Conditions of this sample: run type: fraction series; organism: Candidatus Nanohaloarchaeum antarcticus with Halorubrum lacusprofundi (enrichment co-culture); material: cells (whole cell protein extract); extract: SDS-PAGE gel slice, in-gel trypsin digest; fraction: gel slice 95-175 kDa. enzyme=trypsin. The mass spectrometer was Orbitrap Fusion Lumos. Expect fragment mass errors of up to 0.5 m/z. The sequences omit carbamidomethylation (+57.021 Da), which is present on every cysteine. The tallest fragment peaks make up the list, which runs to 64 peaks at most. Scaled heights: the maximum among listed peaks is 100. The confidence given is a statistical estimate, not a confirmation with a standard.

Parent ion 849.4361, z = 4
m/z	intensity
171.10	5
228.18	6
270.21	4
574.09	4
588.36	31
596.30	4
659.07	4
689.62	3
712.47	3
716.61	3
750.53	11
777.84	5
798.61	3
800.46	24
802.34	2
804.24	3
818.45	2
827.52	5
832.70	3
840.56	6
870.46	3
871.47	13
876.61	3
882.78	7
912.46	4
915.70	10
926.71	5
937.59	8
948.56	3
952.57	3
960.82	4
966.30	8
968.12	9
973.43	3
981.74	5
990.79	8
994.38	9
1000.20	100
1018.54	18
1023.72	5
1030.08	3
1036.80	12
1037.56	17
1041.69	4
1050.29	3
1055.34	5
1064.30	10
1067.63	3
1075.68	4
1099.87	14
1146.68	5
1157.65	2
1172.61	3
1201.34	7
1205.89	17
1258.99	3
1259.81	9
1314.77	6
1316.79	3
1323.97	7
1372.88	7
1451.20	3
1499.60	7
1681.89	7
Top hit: AVVQPGVVQDQLDDRLTEDGLKFAPDPASSAR (firm)
Theoretical neutral mass: 3393.7165 Da
Precursor mass error: -0.3 ppm
Intensity explained: 55%
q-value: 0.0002
Neutral mass: 3393.715 Da
Peaks accounted for:
588.36,y6
800.46,y8 +PD
871.47,y9 +A
1018.54,y10 +F
1146.68,y11 +K
1259.81,y12 +L
1316.79,y13 +G
659.07,y13 2+
716.61,y14 2+ +D
966.30,y18 2+
1023.72,y19 2+ +D
1372.88,y25 2+
915.70,y25 3+
1499.60,y28 2+ +PGV
1000.20,y28 3+
171.10,b2 +AV
270.21,b3 +V
750.53,b8
228.18,y2-H2O
1036.80,y29-H2O 3+